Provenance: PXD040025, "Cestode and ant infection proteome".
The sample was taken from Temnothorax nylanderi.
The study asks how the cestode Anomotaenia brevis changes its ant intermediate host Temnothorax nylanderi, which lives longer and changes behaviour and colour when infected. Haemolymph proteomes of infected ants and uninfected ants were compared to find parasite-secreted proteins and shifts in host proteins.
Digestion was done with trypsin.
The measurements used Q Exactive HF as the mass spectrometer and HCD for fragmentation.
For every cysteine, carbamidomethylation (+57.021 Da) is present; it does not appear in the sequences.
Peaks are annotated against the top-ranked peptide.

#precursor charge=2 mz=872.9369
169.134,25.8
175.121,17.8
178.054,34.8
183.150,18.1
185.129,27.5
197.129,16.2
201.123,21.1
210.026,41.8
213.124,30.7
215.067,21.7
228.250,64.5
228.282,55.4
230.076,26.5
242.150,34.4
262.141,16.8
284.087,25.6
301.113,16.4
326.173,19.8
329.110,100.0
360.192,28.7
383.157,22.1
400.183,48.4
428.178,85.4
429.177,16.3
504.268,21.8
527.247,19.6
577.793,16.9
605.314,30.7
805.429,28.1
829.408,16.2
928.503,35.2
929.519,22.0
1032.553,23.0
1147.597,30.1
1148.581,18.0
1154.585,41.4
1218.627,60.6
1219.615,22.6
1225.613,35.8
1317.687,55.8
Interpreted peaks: 262.141 (y2 +DK) | 504.268 (y4 +LE) | 605.314 (y5 +T) | 805.429 (y7 +SL) | 1032.553 (y9 +VQ) | 1147.597 (y10 +D) | 1218.627 (y11 +A) | 1317.687 (y12 +V) | 215.067 (b2 +[Acetyl]-GD) | 329.110 (b3 +N) | 428.178 (b4 +V) | 527.247 (b5 +V) | 301.113 (a3) | 400.183 (a4)
Plausible peptides:
1. [Acetyl]-GDNVVADVQSLTLEDK (0.99)
Mass error: +3.8 ppm | Protein match: threonine--tRNA ligase (LOC112457022, A0A6J1Q1Y1)